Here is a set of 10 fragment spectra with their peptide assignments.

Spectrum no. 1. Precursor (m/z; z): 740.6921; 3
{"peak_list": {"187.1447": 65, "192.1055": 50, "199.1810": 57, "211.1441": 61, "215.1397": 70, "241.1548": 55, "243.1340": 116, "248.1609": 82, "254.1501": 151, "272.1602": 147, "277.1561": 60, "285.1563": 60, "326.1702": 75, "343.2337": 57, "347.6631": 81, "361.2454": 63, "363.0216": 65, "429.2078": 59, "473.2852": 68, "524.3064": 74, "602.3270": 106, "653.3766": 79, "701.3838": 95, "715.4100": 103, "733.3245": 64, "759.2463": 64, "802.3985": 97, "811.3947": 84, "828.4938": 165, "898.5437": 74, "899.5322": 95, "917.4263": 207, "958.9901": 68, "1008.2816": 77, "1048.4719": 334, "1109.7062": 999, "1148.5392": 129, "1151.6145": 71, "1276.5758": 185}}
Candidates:
- QGADAISSVIEVMDDYYLTK with an M+2 precursor 0.90
Labelled peaks:
y2 248.1609
int(AIS-18) 254.1501
int(AIS) 272.1602
y3-18 343.2337
y3 361.2454
y4 524.3064
y6 802.3985
b9-18 811.3947
y7 917.4263
y8 1048.4719
y10 1276.5758

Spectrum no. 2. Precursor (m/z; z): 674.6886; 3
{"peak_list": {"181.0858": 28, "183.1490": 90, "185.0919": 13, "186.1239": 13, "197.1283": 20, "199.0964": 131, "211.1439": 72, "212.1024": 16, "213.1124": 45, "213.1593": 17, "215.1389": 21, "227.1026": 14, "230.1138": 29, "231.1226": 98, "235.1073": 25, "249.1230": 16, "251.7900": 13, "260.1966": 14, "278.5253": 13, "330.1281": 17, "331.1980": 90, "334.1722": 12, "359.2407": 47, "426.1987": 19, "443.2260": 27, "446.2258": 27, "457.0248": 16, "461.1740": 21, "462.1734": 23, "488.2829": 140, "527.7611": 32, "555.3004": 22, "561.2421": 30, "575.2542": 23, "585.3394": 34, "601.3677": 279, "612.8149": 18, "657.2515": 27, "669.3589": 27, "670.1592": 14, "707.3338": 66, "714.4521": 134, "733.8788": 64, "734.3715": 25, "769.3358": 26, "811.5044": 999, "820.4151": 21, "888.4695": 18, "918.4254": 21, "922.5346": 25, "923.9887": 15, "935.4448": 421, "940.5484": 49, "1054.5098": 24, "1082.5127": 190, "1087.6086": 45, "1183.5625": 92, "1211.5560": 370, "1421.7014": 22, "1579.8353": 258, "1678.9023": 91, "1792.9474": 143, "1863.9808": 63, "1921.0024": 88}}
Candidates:
- TGANVIEIDFEPLLELAR, carrying a sodium ion in place of a proton (+21.982 Da) at an undetermined site 0.90
Labelled peaks:
int(PL-28) 183.1490
int(PL) 211.1439
b3-18 212.1024
int(VI) 213.1593
int(EP) 227.1026
b3 230.1138
y3 359.2407
b5-17 426.1987
b5 443.2260
y4 488.2829
y5 601.3677
y10^2 612.8149
y11^2 669.3589
y6 714.4521
y12^2 733.8788
y7 811.5044
y15-17^2 888.4695
b9-17 918.4254
y8-18 922.5346
y16-17^2 923.9887
b9 935.4448
y8 940.5484
b10 1082.5127
y9 1087.6086
a11 1183.5625
b11 1211.5560
b13 1421.7014
y13 1579.8353
y14 1678.9023
y15 1792.9474
y16 1863.9808
y17 1921.0024

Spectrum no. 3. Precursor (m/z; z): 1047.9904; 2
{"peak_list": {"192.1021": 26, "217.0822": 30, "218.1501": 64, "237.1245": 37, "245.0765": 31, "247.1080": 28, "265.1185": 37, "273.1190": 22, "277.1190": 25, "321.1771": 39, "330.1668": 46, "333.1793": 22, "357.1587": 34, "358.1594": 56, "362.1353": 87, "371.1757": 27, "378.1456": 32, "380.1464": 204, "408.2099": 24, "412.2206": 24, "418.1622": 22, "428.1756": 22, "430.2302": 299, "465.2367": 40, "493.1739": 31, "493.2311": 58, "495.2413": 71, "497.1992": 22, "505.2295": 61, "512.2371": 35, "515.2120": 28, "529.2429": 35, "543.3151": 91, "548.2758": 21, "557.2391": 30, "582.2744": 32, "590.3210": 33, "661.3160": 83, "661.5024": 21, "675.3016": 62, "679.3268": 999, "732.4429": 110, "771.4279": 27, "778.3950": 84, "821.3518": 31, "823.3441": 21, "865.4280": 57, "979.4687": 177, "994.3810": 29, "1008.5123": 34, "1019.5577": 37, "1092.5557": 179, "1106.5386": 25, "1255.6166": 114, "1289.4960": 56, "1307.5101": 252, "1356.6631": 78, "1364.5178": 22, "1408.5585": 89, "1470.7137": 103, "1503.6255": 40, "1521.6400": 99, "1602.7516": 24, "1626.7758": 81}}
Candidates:
- YTDLMNTYINSVPSSSSSK with an M+1 precursor 0.99
Labelled peaks:
int(TD) 217.0822
a2 237.1245
b2-18 247.1080
b2 265.1185
y3 321.1771
int(TDL) 330.1668
b3-18 362.1353
b3 380.1464
y4 408.2099
a4 465.2367
b4 493.2311
y5 495.2413
y6 582.2744
y7-18 661.3160
y7 679.3268
y8 778.3950
b7-18 821.3518
y9 865.4280
y10 979.4687
y11 1092.5557
y12 1255.6166
y13 1356.6631
y14 1470.7137

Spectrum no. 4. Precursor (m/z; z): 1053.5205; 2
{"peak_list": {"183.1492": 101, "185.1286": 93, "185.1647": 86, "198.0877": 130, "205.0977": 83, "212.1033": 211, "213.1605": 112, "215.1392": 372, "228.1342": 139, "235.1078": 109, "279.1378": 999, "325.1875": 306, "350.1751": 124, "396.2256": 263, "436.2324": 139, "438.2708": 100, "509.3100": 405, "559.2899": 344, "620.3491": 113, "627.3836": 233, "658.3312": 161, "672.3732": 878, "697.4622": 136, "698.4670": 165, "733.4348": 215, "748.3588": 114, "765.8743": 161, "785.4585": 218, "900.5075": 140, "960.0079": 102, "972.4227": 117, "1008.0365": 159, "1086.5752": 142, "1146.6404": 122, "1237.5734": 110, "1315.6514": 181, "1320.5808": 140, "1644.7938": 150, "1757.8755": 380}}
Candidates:
- IPNLAYINWNDQSNLALM(+15.99) 0.90
Labelled peaks:
a2 183.1492
y2-64 215.1392
y2 279.1378
b3 325.1875
y3 350.1751
int(PNLA) 396.2256
b4 438.2708
b5 509.3100
int(PNLAY) 559.2899
b6 672.3732
b7 785.4585

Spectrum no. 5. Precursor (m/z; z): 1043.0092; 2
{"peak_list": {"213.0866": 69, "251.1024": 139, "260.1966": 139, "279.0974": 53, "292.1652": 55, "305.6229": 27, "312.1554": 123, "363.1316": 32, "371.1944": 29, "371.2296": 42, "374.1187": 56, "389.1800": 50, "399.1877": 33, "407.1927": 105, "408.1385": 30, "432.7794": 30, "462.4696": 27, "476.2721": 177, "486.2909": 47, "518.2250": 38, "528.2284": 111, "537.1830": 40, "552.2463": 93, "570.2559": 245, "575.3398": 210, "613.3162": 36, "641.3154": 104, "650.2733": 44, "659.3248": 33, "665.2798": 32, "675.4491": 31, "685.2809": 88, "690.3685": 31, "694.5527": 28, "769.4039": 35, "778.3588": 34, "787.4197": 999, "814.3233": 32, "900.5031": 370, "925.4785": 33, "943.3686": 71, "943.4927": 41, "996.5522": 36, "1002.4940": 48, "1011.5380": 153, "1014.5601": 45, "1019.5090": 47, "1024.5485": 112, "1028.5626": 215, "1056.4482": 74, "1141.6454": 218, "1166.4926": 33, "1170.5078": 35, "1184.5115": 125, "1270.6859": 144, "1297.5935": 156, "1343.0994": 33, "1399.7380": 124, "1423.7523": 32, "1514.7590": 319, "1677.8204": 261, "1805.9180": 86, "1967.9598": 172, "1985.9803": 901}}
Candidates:
- DYKYDEEIQLPDVSELK with an M+1 precursor 0.99
Labelled peaks:
int(PD) 213.0866
a2 251.1024
y2 260.1966
b2 279.0974
int(YK) 292.1652
int(PDV) 312.1554
int(EIQ) 371.1944
y3-18 371.2296
int(DEE) 374.1187
b3-18 389.1800
int(PDVS) 399.1877
b3 407.1927
int(YDE) 408.1385
y4 476.2721
int(PDVSE) 528.2284
int(YDEE) 537.1830
b4-18 552.2463
b4 570.2559
y5 575.3398
int(PDVSEL) 641.3154
b5 685.2809
y6 690.3685
y7-18 769.4039
y7 787.4197
b6 814.3233
y8 900.5031
b7 943.3686
y9-17 1011.5380
y9 1028.5626
b8 1056.4482
y10 1141.6454
b9-18 1166.4926
b9 1184.5115
y11 1270.6859
b10 1297.5935
y12 1399.7380
y13 1514.7590
y14 1677.8204
y15 1805.9180

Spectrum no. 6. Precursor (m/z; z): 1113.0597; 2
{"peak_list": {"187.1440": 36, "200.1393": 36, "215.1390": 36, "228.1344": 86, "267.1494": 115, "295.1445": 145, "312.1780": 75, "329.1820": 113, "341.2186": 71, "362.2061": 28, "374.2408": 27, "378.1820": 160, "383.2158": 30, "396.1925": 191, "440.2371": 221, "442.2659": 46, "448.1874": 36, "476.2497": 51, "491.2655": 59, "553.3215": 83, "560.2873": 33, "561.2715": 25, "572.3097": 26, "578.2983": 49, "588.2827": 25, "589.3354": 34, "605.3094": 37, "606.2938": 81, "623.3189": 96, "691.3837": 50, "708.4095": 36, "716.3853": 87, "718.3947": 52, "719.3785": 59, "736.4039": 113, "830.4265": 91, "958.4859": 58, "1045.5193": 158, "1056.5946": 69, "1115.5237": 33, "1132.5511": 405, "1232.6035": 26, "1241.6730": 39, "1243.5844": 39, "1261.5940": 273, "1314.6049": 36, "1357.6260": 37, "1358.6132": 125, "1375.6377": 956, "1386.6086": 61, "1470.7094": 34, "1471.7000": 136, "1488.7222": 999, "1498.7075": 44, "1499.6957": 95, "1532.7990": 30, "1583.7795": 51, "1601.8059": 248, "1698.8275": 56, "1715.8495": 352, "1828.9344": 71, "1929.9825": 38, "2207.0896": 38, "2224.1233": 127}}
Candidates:
- FFTLNIINESSQNYIGAHR with an M+1 precursor 0.99
Labelled peaks:
int(TL-28) 187.1440
int(LN-28) 200.1393
int(TL) 215.1390
int(LN) 228.1344
a2 267.1494
b2 295.1445
y2 312.1780
int(TLN) 329.1820
int(LNI) 341.2186
int(FTL) 362.2061
b3-18 378.1820
y3 383.2158
b3 396.1925
y4 440.2371
int(TLNI) 442.2659
int(FTLN) 476.2497
b4-18 491.2655
y5 553.3215
b5-18 605.3094
b5-17 606.2938
b5 623.3189
a6 708.4095
y6 716.3853
b6-18 718.3947
b6-17 719.3785
b6 736.4039
y7 830.4265
y8 958.4859
y9 1045.5193
y10-17 1115.5237
y10 1132.5511
y11-18 1243.5844
y11 1261.5940
y12-18 1357.6260
y12-17 1358.6132
y12 1375.6377
y13-18 1470.7094
y13-17 1471.7000
y13 1488.7222
y14 1601.8059
y15-17 1698.8275
y15 1715.8495
y16 1828.9344
y17 1929.9825
precursor 2224.1233

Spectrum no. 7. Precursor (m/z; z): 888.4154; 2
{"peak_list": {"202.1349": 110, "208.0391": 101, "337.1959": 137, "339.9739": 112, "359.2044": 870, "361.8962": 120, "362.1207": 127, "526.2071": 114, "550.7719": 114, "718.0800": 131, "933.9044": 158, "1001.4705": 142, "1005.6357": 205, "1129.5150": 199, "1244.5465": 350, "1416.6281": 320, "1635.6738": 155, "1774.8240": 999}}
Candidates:
- KSSDIDQVNNAEDPSR with an M+1 precursor 0.90
Labelled peaks:
y3 359.2044
y9 1001.4705
y10 1129.5150
y11 1244.5465
b13 1416.6281
precursor 1774.8240

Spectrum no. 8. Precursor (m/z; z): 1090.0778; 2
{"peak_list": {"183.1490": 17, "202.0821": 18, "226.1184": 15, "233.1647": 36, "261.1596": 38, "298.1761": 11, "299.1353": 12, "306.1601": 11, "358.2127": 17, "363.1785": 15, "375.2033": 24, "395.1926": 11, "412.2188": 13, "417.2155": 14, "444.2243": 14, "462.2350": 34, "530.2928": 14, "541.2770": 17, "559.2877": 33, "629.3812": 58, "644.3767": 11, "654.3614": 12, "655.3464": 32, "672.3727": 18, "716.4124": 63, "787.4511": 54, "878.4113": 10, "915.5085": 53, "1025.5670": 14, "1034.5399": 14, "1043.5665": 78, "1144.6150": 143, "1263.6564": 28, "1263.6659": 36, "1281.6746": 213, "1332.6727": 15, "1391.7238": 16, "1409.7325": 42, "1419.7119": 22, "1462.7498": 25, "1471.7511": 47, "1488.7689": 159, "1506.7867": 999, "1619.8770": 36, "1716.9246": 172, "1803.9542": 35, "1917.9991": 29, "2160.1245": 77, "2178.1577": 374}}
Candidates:
- FLNSPIPQHTQQASPLLMR with an M+1 precursor 0.99
Labelled peaks:
int(NS) 202.0821
int(PQ) 226.1184
a2 233.1647
b2 261.1596
int(SPI) 298.1761
int(NSP) 299.1353
y2 306.1601
int(PQH) 363.1785
b3 375.2033
int(LNSP) 412.2188
b4-18 444.2243
b4 462.2350
b5-18 541.2770
b5 559.2877
y5 629.3812
a6 644.3767
b6-18 654.3614
b6-17 655.3464
b6 672.3727
y6 716.4124
y7 787.4511
y8 915.5085
y9-18 1025.5670
b9 1034.5399
y9 1043.5665
y10 1144.6150
b11 1263.6564
y11-18 1263.6659
y11 1281.6746
y12 1409.7325
b13 1462.7498
y13-18 1488.7689
y13 1506.7867
y14 1619.8770
y15 1716.9246
y16 1803.9542
y17 1917.9991
precursor 2178.1577

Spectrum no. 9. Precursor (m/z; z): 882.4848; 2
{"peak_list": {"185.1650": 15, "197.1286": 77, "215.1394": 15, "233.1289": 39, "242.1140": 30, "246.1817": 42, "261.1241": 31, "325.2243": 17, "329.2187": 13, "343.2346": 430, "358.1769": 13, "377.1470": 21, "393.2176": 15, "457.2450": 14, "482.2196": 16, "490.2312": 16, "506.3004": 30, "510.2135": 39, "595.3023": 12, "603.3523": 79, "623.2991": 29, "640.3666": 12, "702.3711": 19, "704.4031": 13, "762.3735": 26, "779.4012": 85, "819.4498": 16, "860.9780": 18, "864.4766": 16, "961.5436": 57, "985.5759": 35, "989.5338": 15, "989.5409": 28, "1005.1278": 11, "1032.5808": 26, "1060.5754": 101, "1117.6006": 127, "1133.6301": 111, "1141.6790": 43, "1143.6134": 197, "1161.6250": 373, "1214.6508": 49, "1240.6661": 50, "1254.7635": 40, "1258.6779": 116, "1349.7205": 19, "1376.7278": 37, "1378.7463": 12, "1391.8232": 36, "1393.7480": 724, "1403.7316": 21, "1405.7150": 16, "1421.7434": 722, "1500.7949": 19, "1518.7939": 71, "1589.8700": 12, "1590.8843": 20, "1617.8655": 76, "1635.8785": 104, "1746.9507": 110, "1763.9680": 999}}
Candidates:
- PGSMHLRPIATPYPVK 0.99
Labelled peaks:
int(PV) 197.1286
int(PY-28) 233.1289
b3 242.1140
y2 246.1817
int(PY) 261.1241
y3-18 325.2243
y3 343.2346
int(PYP) 358.1769
int(PYPV) 457.2450
a5 482.2196
y4 506.3004
b5 510.2135
a6 595.3023
y5 603.3523
b6 623.2991
b13-18^2 702.3711
y6 704.4031
b7-17 762.3735
b7 779.4012
a9 961.5436
y9 985.5759
b9 989.5338
a10 1032.5808
b10 1060.5754
a11 1133.6301
y10 1141.6790
b11-18 1143.6134
b11 1161.6250
b12-18 1240.6661
y11 1254.7635
b12 1258.6779
y12 1391.8232
a13 1393.7480
b13-18 1403.7316
b13 1421.7434
b14-18 1500.7949
b14 1518.7939
a15 1589.8700
a15+i 1590.8843
b15 1617.8655
precursor 1763.9680

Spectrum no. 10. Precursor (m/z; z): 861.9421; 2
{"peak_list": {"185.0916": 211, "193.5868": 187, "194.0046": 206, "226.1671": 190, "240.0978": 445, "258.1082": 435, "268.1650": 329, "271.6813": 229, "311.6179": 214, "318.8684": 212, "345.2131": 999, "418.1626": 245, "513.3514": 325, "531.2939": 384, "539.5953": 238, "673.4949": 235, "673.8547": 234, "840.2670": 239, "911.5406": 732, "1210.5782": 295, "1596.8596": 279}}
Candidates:
- EQTTSYTPGILWPTK with an M+1 precursor 0.90
Labelled peaks:
b2-18 240.0978
b2 258.1082
int(PGI) 268.1650
y3 345.2131
y4 531.2939
y12-17^2 673.8547
y8 911.5406

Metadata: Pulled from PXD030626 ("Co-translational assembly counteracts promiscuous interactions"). The sample was obtained from Saccharomyces cerevisiae. The study asks whether structural motifs in yeast nucleoporins drive co-translational assembly of nuclear pore subcomplexes. Quantitative mass spectrometry of StrepII-tagged Nsp1 pull-downs compared complex composition between Nup57 wild-type and Nup57 mutant strains (alpha-beta domain deletion and CCS1 chimeras with Nup82). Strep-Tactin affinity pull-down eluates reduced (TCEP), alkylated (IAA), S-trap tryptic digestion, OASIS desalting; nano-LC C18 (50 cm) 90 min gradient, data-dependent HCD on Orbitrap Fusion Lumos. Digestion of the proteins employed trypsin. Recorded on Orbitrap Fusion Lumos. Where isotope peaks gave a fragment's charge, it was converted to its singly charged m/z.